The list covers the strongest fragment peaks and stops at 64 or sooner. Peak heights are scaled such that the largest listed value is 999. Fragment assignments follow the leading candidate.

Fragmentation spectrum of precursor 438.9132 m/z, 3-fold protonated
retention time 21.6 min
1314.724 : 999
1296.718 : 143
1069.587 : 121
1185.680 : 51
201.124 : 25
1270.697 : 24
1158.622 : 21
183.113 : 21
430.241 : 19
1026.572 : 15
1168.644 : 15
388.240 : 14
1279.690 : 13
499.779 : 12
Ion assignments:
- 388.240: y3 +RGR
- 430.241: y7++
- 1185.680: y10 +VAR
- 499.779: y8-NH3++
- 1069.587: y9-NH3
- 1168.644: y10-NH3
- 201.124: a2
- 1314.724: prec
Peptide candidates: {"EVARLTQERGR": "90%"}
PTMs: none; Formula: C53H95N21O18; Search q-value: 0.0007; Source protein: Nuclear mitotic apparatus protein 1 (NUMA1, Q14980); Location: 1005-1015; Precursor neutral mass: 1313.718 Da; Order taken from the database: V2-R4, L5-E8, R9-R11

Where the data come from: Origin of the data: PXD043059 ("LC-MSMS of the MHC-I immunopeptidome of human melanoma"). Organism(s): Homo sapiens. Experimental condition: extract: MHC class I immunoprecipitated peptides. These peptides were analyzed without prior protease digestion. Instrument for these spectra: orbitrap.